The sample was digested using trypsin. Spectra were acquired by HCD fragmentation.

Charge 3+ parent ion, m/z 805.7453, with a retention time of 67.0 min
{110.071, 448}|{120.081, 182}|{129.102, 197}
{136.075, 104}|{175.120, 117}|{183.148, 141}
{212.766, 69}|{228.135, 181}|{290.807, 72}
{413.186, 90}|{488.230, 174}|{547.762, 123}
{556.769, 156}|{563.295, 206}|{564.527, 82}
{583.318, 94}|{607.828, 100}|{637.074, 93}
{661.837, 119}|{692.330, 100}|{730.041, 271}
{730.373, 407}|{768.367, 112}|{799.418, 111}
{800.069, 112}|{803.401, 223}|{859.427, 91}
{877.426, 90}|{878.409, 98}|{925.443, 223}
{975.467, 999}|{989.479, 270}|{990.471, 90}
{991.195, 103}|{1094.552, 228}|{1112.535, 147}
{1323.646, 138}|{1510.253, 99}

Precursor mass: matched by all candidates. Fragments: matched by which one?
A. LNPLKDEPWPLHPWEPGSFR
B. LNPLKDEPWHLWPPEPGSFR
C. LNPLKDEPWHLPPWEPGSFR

Option A: LNPLKDEPWPLHPWEPGSFR. Matched b and y ions by option: 14 for A, 9 for B and 12 for C.

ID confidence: 0.99
Labelled peaks: 110.071: immonium H; 120.081: immonium F; 175.120: y1; 228.135: b2; 488.230: y8++; 547.762: y9-H2O++; 556.769: y9++; 563.295: y5; 661.837: y11++; 692.330: y6; 730.041: y18+++; 730.373: y18+++ isotope; 800.069: parent-NH3+++; 803.401: y13++; 878.409: y7; 925.443: y15++; 975.467: y8; 989.479: y16++; 1094.552: y18++; 1112.535: y9